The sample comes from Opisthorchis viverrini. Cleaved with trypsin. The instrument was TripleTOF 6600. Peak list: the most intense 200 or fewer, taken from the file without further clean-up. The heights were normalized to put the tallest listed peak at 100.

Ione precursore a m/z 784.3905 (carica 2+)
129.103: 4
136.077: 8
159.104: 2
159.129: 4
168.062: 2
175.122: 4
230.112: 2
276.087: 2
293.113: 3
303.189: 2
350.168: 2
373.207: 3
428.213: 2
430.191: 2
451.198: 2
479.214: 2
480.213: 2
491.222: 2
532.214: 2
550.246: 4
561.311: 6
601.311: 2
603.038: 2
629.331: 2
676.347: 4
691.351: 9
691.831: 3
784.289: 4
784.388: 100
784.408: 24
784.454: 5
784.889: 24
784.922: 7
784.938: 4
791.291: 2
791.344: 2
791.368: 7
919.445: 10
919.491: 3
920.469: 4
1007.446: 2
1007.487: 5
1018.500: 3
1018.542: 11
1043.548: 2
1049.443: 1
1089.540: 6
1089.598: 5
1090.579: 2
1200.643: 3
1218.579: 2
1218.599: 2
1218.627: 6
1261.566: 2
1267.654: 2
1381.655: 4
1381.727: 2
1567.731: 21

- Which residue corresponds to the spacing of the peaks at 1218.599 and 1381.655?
  The difference is 163.056, which corresponds to tyrosine (Y), residue mass 163.063.

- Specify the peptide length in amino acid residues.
  A total of 13 residues.

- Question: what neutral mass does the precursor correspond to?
  The expression (m/z − 1.00728) × 2 evaluates to 1566.766 Da.

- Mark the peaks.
  561.311 (y4+), 676.347 (y5+), 791.368 (y6+), 919.445 (y7+), 1018.542 (y8+), 1218.599 (y10+), 1381.655 (y11+), 691.351 (y11++), 350.168 (b3+), 479.214 (b4+), 550.246 (b5+), 1007.487 (b9+), 784.388 (precursor++), 136.077 (Imm-Y), 784.889 (precursor++ 13C)

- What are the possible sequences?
  SVYEAVKDDSWIR, probability 99%

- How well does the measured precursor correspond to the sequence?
  Expected m/z 784.3912; deviation -0.9 ppm.

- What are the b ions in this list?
  b3, b4, b5 and b9.